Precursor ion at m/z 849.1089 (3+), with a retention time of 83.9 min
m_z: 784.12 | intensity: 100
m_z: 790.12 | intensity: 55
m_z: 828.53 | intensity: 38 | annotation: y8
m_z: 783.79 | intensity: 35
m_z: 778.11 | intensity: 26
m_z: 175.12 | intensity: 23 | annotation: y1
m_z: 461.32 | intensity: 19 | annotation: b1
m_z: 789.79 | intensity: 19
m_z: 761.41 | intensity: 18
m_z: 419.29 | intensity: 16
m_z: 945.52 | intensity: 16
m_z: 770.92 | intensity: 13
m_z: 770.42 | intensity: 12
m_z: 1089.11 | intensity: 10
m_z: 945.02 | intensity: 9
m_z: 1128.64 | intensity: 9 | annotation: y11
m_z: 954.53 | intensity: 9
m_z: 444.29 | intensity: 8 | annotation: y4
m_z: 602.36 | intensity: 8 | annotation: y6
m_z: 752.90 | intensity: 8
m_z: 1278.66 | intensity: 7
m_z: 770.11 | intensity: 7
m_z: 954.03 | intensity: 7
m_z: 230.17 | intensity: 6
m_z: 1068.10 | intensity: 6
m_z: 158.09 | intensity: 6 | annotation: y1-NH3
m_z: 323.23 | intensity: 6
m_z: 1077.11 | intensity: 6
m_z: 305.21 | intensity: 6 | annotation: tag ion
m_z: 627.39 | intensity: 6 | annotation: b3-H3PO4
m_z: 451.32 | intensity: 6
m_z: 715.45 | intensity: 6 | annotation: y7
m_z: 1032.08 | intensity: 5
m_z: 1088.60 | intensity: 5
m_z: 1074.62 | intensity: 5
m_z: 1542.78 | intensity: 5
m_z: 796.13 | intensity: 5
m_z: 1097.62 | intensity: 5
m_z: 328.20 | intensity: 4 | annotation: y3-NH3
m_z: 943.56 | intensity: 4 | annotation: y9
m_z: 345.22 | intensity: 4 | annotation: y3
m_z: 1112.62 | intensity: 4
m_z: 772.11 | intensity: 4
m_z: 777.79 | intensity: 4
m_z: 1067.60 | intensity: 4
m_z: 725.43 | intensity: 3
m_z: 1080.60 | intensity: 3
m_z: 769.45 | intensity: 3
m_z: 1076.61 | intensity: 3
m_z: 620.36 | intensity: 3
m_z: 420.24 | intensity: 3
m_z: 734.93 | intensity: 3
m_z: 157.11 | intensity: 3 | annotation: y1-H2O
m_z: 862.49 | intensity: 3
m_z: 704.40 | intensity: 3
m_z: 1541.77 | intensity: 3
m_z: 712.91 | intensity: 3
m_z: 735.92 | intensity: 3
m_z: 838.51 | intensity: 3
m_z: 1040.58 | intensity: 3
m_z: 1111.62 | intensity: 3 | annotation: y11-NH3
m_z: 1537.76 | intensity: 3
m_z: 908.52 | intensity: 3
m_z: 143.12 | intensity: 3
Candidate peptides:
1. (tmtpro)-RPS(ph)ALS(ph)QGRGQDLLGTVGIR, secure
Mods: a TMTpro tag on the N-terminus, phosphorylation on S3 and phosphorylation on S6
Calculated mass: 2544.2899 Da
Precursor error: +5.9 ppm
Intensity explained: 23%
Backbone bonds with an ion: 9 of 19
Protein: Platelet glycoprotein Ib alpha chain (Gp1ba, O35930)
Position in protein: 709-728
Taxon: Mus musculus

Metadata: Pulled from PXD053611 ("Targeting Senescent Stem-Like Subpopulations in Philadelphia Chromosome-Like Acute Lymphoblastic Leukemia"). The sample analysed here came from Mus musculus. The digest was prepared with trypsin. The peptide ions were fragmented by HCD; the mass spectrometer was Q Exactive HF.